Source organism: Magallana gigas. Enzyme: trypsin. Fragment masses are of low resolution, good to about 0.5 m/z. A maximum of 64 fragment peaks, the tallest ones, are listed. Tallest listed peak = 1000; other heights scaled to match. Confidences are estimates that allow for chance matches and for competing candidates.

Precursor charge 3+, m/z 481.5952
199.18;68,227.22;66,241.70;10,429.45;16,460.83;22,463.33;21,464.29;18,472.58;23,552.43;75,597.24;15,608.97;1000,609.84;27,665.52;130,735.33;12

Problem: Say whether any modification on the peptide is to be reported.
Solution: None to report.

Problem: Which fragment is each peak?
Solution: 552.43 y9++, 608.97 y10++, 665.52 y11++, 227.22 b2+, 199.18 a2+

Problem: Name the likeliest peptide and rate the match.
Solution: ILLMDFLDPTHK (confident)

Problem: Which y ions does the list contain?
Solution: y9, y10 and y11.